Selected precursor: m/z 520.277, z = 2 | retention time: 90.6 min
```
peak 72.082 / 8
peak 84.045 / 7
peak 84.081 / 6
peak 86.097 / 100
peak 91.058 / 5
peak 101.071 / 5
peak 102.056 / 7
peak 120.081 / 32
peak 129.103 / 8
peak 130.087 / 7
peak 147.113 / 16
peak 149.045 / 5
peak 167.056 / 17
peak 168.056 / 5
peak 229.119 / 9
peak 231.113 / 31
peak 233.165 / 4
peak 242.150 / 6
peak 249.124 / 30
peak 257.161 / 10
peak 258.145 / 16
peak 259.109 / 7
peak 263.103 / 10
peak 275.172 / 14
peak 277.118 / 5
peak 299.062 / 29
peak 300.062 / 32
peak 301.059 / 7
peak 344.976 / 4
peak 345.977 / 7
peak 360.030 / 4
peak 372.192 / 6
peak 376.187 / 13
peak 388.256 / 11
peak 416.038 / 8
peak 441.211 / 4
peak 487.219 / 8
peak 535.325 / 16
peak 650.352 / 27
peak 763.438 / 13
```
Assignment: EFLDFLQK, 99%
Mods: none; Chemical formula: C50H74N10O14; Backbone bonds with an ion: 6 of 7; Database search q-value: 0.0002; Protein: DUF2852 domain-containing protein (Pden_2846, A1B5Y6); Protein positions: 105-112; Species: Paracoccus denitrificans; Neutral mass: 1038.539 Da; Stretches of unproven order: E1-F2
Identified fragments:
84.045 → imm. E-H2O
84.081 → imm. K-NH3
86.097 → imm. L/I
101.071 → imm. Q
102.056 → a1
120.081 → imm. F
129.103 → y1-H2O
130.087 → y1-NH3
147.113 → y1
229.119 → int(LD)
242.150 → int(LQ)
249.124 → a2
257.161 → y2-H2O
258.145 → y2-NH3
259.109 → b2-H2O
263.103 → int(DF)
275.172 → y2
277.118 → b2
372.192 → b3-H2O
376.187 → int(FLD)
388.256 → y3
487.219 → b4-H2O
535.325 → y4
650.352 → y5
763.438 → y6

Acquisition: The analysed material came from Paracoccus denitrificans PD1222. Experimental condition: strain: PD1222; material: cells; time: mid-exponential phase; extract: SDS lysate, tryptic peptides (SP3). The protease here was trypsin. Run on Q Exactive.